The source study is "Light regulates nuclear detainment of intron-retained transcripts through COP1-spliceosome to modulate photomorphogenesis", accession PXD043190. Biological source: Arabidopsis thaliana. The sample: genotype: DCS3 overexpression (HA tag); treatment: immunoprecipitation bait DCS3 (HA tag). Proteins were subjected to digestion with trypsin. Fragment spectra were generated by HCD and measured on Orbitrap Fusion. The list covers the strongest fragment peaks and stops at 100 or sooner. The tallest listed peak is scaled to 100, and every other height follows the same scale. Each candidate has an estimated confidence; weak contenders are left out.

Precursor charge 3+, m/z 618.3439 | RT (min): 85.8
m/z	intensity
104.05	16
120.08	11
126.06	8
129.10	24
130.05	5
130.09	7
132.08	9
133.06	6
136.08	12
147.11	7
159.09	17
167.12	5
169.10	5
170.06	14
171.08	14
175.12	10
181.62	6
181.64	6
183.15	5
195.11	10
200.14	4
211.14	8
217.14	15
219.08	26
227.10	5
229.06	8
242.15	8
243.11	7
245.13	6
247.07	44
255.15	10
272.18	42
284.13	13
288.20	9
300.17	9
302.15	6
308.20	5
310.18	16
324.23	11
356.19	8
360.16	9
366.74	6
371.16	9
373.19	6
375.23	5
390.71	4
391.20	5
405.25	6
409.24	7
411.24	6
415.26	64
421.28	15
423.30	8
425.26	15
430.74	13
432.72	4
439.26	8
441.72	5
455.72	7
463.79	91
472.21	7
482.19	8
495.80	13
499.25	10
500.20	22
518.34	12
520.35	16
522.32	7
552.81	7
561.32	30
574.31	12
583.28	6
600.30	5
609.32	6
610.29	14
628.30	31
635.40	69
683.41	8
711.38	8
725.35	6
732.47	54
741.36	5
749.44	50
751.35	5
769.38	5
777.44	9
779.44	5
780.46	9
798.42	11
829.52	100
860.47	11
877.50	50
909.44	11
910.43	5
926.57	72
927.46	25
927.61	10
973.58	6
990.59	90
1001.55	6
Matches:
* WIKPADSEPPPLLVYK: 99%
Modifications: none
Formula: C90H137N19O23
Intensity explained: 50%
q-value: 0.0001
Neutral mass: 1852.010 Da
Termini: one end was not made by the enzyme
Residues whose order the peaks leave open: W1-I2, K3-D6, P11-L12
Fragment ions: y1 (147.11), y2 (310.18), y3 (409.24), y4 (522.32), y6 (732.47), y6++ (366.74), y7 (829.52), y7++ (415.26), y8 (926.57), y8++ (463.79), y14++ (777.44), b2 (300.17), b6 (711.38), b6++ (356.19), b7 (798.42), b8 (927.46), y1-H2O (129.10), y1-NH3 (130.09), b3-NH3 (411.24), b7-H2O++ (390.71), b8-H2O (909.44), b8-NH3 (910.43), b8-NH3++ (455.72), a2 (272.18), internal-PP-CO (167.12), internal-PA (169.10), internal-PL-CO (183.15), internal-PP (195.11), internal-PL (211.14), internal-EP (227.10), internal-PAD (284.13), internal-PPL (308.20), internal-PLL (324.23), internal-PADS (371.16), internal-PPPL (405.25), internal-PPLL (421.28), internal-PLLV (423.30), internal-PADSE (500.20), internal-PPPLL (518.34), internal-PPLLV (520.35), internal-PPLLVY (683.41), immonium Y (136.08), immonium W (159.09)